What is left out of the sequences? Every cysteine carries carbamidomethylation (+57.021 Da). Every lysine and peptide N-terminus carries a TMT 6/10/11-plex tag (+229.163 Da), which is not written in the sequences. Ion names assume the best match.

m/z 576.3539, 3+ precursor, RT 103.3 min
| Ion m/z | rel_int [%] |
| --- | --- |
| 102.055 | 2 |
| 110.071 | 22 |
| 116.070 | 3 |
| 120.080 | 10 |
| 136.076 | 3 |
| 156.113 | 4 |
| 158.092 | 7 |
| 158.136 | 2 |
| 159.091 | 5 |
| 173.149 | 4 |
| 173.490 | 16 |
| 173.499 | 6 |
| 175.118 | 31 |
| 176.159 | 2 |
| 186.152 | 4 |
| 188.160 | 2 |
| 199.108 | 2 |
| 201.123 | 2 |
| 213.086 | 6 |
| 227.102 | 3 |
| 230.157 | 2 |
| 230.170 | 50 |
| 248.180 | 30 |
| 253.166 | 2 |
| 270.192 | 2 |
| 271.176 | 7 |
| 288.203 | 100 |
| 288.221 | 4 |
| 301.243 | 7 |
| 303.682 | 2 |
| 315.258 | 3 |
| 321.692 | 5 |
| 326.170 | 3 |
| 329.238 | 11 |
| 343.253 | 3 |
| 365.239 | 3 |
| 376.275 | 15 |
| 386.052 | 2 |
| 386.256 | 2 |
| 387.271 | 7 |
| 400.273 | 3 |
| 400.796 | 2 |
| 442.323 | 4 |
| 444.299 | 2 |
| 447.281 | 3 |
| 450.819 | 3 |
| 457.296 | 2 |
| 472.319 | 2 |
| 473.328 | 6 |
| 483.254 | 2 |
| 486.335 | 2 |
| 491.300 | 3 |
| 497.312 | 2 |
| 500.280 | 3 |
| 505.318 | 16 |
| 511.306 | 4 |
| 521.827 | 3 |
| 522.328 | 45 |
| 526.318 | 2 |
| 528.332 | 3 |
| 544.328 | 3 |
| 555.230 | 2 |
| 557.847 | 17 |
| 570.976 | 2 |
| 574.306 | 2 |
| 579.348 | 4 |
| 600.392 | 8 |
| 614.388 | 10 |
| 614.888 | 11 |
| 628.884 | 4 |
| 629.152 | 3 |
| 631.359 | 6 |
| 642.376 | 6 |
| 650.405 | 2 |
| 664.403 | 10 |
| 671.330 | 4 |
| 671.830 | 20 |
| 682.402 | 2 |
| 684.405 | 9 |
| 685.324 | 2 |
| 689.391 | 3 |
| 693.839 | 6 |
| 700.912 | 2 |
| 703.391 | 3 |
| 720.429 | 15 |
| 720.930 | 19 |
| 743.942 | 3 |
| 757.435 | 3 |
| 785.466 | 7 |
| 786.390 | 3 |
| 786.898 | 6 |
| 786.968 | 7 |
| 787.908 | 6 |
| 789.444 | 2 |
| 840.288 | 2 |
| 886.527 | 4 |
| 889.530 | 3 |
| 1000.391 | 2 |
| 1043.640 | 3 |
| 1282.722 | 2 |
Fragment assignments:
mz,ion
175.12,y(1)
288.20,y(2)
500.28,y(4)
684.41,y(6)
329.24,b(1)
442.32,b(2)
1043.64,b(5)
522.33,b(5)²⁺
557.85,b(6)²⁺
614.39,b(7)²⁺
720.43,b(9)²⁺
158.09,y(1)-NH3
270.19,y(2)-H2O
271.18,y(2)-NH3
483.25,y(4)-NH3
301.24,a(1)
326.17,int LPD
600.39,int LKE
102.06,immonium E
230.17,cleaved tag
614.89,b(7)²⁺ isotope
720.93,b(9)²⁺ isotope
Suggested sequence: VLKEDALPDLR
Match confidence: 99%
Lower-ranked matches: nothing close
PTMs: only the fixed ones
Theoretical neutral mass: 1726.0395 Da
Precursor error: +0.2 ppm
Share of listed intensity explained: 50%
Cleavages seen: 7 of 10
Observed mass: 1726.040 Da
Order not fixed by the main ion series: K3-D5, P8-D9

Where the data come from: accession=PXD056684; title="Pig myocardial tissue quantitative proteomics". In terms of species, the sample is from Sus scrofa domesticus. Peptides were produced with trypsin as the protease. Instrument: Orbitrap Fusion (fragmentation by HCD).